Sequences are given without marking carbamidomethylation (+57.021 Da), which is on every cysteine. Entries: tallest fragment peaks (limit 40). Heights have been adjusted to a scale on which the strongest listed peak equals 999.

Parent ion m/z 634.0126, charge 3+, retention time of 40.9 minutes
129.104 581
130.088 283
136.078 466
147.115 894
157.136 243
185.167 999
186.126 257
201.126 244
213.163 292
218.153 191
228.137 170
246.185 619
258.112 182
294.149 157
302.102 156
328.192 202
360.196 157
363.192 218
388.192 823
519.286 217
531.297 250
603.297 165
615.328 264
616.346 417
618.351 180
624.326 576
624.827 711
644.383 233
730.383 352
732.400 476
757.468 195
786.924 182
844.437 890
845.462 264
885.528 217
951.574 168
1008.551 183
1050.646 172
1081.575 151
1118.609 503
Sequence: LVDINNCIVQRPETTK
ID confidence: 0.90
Alternatives: n/a
Calculated mass: 1898.9884 Da
Error: +14.5 ppm
Bonds covered: 4 of 15
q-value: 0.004
Protein match: 23S rRNA (Uracil(1939)-C(5))-methyltransferase RlmD (rlmD, A0AAW9K162)
Organism: Carnobacterium maltaromaticum
Order taken from the database: L1-V2, N5-T15
What each peak is: [(185.17, "a2"), (147.12, "y1"), (844.44, "y14++"), (129.10, "y1-H2O"), (730.38, "y12++"), (213.16, "b2"), (130.09, "y1-NH3"), (328.19, "b3"), (786.92, "y13++")]

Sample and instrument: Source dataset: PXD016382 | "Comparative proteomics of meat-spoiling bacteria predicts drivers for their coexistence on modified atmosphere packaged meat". The sample: material: bacterial cells; medium: meat simulation medium; time: exponential growth phase. The digest was prepared with trypsin. Fragmentation was carried out by HCD, with Q Exactive HF-X as the instrument.